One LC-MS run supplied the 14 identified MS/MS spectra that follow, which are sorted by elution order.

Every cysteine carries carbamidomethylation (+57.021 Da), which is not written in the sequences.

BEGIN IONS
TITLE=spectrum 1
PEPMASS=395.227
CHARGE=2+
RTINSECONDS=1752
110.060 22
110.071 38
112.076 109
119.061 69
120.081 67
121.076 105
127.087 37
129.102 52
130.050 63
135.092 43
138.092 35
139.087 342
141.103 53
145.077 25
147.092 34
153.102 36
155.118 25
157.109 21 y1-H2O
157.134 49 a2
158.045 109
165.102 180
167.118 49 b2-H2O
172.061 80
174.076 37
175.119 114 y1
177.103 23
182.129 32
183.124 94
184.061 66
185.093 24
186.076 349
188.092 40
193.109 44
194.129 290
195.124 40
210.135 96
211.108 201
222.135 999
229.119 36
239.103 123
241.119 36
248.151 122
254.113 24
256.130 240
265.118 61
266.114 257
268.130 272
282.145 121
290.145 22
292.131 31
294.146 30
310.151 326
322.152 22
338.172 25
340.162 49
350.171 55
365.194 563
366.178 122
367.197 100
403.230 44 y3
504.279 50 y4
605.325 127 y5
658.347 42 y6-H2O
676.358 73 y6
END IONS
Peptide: LATTVER 0.90
Mods: none; Formula: C33H60N10O12; Bond coverage: 5 of 6; Precursor neutral mass: 788.439 Da

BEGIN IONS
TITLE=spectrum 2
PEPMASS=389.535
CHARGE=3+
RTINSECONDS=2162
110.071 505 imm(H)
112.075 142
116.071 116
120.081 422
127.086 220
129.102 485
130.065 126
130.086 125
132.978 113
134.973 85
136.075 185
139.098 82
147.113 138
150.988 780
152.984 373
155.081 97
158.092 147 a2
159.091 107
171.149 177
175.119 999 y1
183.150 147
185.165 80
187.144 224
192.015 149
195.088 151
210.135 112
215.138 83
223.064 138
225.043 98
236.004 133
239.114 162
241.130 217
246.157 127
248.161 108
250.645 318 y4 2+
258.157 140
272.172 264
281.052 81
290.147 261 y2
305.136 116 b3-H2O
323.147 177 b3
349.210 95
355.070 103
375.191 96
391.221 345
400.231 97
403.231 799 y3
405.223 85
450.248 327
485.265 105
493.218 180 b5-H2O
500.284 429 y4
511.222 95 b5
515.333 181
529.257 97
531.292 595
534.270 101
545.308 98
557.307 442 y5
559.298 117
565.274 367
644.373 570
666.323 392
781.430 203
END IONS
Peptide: NAHTSVGPLDR 0.99
Mods: none; Formula: C48H79N17O17; Bond coverage: 7 of 10; Precursor neutral mass: 1165.583 Da

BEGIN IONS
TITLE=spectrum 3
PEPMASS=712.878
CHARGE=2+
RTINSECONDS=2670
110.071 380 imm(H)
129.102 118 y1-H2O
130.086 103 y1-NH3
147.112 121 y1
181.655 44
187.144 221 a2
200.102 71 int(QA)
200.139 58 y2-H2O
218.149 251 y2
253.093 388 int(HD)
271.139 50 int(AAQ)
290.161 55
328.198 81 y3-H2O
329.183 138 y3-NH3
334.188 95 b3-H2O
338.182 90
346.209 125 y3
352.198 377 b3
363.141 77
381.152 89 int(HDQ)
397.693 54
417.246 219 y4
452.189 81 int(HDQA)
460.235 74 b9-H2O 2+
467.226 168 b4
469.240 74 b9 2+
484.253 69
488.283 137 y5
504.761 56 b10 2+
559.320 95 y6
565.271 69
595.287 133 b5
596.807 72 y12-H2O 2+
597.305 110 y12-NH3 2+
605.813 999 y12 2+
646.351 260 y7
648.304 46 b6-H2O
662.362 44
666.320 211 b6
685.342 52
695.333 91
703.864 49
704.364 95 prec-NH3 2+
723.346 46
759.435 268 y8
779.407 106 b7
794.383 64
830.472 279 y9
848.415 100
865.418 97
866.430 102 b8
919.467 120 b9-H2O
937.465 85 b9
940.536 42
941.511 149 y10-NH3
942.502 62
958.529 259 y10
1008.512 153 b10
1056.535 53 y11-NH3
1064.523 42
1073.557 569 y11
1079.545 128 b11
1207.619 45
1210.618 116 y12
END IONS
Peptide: TLHDQALSAAAQAK 0.99
Mods: none; Formula: C60H101N19O21; Bond coverage: 12 of 13; Precursor neutral mass: 1423.741 Da

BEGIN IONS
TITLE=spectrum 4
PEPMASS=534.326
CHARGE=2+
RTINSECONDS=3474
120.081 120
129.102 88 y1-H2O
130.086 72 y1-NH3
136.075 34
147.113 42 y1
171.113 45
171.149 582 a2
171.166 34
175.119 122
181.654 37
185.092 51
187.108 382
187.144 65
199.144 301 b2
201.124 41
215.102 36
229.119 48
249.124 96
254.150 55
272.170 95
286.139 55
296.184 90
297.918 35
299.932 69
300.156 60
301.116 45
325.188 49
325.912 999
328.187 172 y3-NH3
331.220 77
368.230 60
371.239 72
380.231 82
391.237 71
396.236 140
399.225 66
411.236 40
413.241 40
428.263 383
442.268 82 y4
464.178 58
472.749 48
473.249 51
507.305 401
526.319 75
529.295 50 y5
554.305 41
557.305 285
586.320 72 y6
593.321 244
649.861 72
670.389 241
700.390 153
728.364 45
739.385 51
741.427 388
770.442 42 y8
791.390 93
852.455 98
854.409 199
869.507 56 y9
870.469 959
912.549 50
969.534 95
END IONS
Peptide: VVVAIGSPPTK 0.99
Mods: none; Formula: C49H86N12O14; Bond coverage: 6 of 10; Precursor neutral mass: 1066.637 Da
Further peaks fit a co-eluting peptide: VVEALEGPVR, charge 2, m/z 534.81; its peaks: 175.119 is y1, 371.239 is y3, 399.225 is b4, 428.263 is y4, 557.305 is y5, 670.389 is y6, 741.427 is y7, 870.469 is y8, 969.534 is y9

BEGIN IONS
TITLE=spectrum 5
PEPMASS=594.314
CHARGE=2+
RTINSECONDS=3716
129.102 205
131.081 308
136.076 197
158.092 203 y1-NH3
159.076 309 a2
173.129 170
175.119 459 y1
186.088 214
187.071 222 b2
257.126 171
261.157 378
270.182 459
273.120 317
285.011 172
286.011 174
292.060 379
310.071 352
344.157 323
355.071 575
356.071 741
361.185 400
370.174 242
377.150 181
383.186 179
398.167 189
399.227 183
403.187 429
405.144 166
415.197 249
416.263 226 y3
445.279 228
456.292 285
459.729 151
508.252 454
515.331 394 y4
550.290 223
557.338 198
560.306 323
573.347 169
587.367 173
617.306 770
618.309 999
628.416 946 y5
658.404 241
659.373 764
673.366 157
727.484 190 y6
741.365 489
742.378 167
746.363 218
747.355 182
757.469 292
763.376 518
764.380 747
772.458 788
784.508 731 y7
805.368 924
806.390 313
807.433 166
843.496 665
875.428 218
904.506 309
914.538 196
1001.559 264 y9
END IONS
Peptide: GEGCGVIVLQR 0.99
Mods: only the fixed ones; Formula: C49H86N16O16S; Bond coverage: 7 of 10; Precursor neutral mass: 1186.613 Da
Further peaks fit a co-eluting peptide: SANAAIVDAINK, charge 2, m/z 593.82; its peaks: 261.157 is y2, 273.120 is b3, 344.157 is b4, 415.197 is b5, 445.279 is y4, 560.306 is y5, 659.373 is y6, 742.378 is b8, 772.458 is y7, 843.496 is y8, 914.538 is y9

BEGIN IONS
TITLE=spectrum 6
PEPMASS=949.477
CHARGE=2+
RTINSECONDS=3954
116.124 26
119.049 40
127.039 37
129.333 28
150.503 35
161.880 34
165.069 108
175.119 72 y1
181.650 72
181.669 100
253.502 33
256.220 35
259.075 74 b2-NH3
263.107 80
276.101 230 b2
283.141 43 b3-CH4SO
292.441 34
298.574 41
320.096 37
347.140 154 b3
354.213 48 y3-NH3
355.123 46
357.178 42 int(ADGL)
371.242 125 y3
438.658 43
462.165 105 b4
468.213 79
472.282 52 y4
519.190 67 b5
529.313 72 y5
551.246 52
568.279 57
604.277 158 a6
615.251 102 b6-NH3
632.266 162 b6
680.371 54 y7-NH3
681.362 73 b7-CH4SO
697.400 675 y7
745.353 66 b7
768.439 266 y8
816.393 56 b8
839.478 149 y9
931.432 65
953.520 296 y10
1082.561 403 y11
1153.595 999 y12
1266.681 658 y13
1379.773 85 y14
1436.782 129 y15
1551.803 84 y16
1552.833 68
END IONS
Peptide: M(ox)QADGLIAENAAPAGTPVR 0.99
Mods: oxidation on M1; Formula: C79H132N24O28S; Bond coverage: 15 of 18; Precursor neutral mass: 1896.939 Da

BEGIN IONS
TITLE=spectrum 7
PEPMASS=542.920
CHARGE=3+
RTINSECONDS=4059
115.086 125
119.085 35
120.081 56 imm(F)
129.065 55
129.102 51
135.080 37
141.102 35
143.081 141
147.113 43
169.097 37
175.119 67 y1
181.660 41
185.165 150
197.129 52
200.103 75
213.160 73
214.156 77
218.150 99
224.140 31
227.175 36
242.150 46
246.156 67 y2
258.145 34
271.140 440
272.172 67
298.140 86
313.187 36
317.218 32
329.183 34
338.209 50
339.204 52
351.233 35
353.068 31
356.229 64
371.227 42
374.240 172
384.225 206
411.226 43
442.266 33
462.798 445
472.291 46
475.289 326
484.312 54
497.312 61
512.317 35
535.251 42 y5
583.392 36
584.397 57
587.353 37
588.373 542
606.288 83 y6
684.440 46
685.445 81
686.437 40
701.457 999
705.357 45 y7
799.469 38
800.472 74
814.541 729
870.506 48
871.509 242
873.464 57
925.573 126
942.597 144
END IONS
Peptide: SAFSMTEPAVASSDAR 0.90
Mods: none; Formula: C67H107N19O26S; Bond coverage: 5 of 15; Precursor neutral mass: 1625.738 Da
Further peaks fit a co-eluting peptide: AAQIILTGVAK, charge 2, m/z 542.84; its peaks: 143.081 is b2, 147.113 is y1, 218.150 is y2, 271.140 is b3, 317.218 is y3, 374.240 is y4, 384.225 is b4, 475.289 is y5, 497.312 is b5, 588.373 is y6, 701.457 is y7, 814.541 is y8, 942.597 is y9

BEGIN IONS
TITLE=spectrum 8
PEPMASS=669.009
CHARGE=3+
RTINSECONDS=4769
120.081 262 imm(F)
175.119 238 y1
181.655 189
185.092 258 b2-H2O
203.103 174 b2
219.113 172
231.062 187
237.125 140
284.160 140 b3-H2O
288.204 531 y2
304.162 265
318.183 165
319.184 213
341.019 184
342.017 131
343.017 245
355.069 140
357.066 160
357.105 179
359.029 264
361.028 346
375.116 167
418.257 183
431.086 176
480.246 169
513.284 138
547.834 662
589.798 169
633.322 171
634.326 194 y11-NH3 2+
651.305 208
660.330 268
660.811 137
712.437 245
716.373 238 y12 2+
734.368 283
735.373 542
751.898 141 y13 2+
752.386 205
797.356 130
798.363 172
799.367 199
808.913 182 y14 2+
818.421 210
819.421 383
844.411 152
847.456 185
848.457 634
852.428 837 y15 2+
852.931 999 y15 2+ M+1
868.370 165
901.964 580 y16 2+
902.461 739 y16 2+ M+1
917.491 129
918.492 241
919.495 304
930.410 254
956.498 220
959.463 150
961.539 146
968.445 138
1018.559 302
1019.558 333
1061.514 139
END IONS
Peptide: TTVSNAFNRPDQLSADLR 0.90
Mods: none; Formula: C84H137N27O30; Bond coverage: 7 of 17; Precursor neutral mass: 2004.005 Da

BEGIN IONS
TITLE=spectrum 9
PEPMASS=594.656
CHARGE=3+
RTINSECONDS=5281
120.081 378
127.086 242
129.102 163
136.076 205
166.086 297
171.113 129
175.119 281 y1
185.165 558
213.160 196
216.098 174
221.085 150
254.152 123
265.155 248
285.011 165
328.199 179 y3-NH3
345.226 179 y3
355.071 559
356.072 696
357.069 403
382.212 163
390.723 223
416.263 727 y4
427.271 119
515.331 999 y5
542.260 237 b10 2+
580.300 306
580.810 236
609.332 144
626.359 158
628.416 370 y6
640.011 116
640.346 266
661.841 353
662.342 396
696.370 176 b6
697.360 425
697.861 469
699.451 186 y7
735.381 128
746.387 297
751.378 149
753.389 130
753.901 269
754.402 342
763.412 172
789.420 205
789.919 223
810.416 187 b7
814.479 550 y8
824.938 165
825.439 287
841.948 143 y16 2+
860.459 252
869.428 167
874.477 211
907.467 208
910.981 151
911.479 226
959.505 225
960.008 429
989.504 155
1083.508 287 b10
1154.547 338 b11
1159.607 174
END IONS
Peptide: VDDRPINSADALVAAVR 0.99
Mods: none; Formula: C75H128N24O26; Bond coverage: 10 of 16; Precursor neutral mass: 1780.946 Da
Further peaks fit a co-eluting peptide: IVNEPTAAALAYGLDKGEKEQR, charge 4, m/z 594.07; its peaks: 213.160 is b2, 746.387 is y6, 874.477 is y7, 989.504 is y8, 1159.607 is y10

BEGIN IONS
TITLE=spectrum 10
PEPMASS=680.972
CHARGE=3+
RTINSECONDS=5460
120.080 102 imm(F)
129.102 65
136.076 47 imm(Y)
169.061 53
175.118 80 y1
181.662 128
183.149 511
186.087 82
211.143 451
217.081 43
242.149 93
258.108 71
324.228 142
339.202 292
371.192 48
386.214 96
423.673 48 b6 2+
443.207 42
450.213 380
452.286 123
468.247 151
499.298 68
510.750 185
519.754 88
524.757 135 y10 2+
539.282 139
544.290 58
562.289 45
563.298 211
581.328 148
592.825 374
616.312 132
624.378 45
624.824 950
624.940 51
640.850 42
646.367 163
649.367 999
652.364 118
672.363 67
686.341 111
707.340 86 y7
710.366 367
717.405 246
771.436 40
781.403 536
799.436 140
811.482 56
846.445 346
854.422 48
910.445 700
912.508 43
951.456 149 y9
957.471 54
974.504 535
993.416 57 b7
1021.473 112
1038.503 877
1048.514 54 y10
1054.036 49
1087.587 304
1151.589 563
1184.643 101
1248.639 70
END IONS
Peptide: YMHHYNFPPFSTGETGR 0.90
Mods: none; Formula: C93H125N25O26S; Bond coverage: 5 of 16; Precursor neutral mass: 2039.894 Da

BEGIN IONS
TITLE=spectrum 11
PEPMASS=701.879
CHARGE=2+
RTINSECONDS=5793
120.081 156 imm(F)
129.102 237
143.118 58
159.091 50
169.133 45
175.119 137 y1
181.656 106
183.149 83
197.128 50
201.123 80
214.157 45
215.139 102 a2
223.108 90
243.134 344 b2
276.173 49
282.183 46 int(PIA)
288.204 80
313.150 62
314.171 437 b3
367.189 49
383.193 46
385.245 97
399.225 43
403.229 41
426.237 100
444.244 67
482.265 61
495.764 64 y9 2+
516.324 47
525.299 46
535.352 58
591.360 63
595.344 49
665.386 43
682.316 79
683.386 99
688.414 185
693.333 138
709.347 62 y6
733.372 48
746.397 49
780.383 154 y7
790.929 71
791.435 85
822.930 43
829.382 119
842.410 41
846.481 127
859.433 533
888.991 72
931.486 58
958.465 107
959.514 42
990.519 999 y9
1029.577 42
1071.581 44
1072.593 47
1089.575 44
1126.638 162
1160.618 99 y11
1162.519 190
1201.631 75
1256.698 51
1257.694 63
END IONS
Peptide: IEAVPIAGFAQMR 0.99
Mods: none; Formula: C63H103N17O17S; Bond coverage: 6 of 12; Precursor neutral mass: 1401.743 Da
Further peaks fit a co-eluting peptide: TGATLVPPFDDLR, charge 2, m/z 701.37; its peaks: 288.204 is y2, 403.229 is y3, 444.244 is b5, 859.433 is y7, 1071.581 is y9

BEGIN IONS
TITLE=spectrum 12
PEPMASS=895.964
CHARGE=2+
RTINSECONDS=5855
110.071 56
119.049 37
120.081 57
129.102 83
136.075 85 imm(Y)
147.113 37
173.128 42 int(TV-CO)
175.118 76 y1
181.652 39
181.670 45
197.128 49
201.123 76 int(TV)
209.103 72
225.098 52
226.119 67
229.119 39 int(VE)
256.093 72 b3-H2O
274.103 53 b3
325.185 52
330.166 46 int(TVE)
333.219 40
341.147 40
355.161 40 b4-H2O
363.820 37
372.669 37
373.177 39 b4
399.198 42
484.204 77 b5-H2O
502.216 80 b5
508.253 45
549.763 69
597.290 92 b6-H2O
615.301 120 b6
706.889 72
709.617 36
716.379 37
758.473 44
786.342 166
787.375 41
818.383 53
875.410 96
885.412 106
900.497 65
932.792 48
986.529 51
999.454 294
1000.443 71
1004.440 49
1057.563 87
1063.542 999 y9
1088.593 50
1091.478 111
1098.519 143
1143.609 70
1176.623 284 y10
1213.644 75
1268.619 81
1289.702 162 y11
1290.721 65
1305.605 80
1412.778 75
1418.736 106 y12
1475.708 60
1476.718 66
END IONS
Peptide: GDTVEIIPSYEELAVR 0.90
Mods: none; Formula: C79H127N19O28; Bond coverage: 6 of 15; Precursor neutral mass: 1789.913 Da
Further peaks fit a co-eluting peptide: HAVAEYDVNVIGLTLSENQYAHDK, charge 3, m/z 896.11; its peaks: 147.113 is y1, 209.103 is b2, 399.198 is y3, 508.253 is b5, 786.342 is b7, 885.412 is b8, 999.454 is b9, 1004.440 is y8, 1091.478 is y9, 1098.519 is b10, 1268.619 is b12, 1305.605 is y11, 1475.708 is y13

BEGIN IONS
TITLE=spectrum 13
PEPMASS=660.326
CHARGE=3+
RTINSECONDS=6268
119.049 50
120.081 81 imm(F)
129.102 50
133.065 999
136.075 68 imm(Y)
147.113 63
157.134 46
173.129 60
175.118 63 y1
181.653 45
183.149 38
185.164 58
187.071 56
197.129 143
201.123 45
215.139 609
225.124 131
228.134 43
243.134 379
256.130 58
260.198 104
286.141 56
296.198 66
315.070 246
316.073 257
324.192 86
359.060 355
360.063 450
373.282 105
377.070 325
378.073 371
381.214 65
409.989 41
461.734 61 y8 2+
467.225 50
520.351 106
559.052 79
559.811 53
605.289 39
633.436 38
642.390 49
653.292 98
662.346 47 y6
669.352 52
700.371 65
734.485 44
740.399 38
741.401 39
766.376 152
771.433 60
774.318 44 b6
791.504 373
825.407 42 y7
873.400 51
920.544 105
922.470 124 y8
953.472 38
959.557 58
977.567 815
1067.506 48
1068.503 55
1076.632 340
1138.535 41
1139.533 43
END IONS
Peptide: STHFDWVLAPYDLTASR 0.90
Mods: none; Formula: C91H131N23O27; Bond coverage: 5 of 16; Precursor neutral mass: 1977.956 Da
Further peaks fit a co-eluting peptide: ELVGEGTLFLLK, charge 2, m/z 659.88; its peaks: 147.113 is y1, 243.134 is b2, 260.198 is y2, 373.282 is y3, 520.351 is y4, 633.436 is y5, 791.504 is y7, 920.544 is y8, 977.567 is y9, 1076.632 is y10

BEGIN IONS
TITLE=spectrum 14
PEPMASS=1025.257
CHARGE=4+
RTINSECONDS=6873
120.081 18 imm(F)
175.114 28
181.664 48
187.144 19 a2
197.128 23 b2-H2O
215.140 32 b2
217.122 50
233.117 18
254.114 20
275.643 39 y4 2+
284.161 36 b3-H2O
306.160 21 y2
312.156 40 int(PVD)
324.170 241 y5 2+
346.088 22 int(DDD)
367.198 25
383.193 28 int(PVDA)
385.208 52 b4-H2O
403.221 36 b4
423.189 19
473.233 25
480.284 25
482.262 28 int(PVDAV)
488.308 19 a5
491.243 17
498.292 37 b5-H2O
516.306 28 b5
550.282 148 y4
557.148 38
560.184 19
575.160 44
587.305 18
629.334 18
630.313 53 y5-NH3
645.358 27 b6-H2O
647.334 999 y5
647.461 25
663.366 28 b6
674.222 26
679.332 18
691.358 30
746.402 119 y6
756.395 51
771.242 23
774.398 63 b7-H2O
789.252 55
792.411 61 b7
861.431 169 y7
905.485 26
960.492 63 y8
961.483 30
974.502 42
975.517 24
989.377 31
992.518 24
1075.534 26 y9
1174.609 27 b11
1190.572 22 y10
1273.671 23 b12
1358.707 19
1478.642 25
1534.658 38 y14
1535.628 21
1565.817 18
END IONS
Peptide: LTSTLFEPVDAVSVPLHTNGATLSIGGDDDDVDVPPFMR 0.90
Mods: none; Formula: C180H281N45O62S; Bond coverage: 16 of 38; Precursor neutral mass: 4096.999 Da

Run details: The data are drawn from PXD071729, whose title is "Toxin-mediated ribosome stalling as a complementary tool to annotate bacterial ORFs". Sample from Mycobacterium tuberculosis H37Rv. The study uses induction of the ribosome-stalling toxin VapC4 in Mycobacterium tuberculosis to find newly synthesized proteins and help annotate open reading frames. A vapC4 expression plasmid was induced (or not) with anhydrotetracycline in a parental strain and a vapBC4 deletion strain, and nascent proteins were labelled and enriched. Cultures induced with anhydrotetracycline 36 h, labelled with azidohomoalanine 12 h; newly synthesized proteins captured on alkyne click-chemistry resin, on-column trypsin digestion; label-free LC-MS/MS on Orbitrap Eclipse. The proteins underwent trypsin digestion. The mass spectrometer used for acquisition was Orbitrap Eclipse.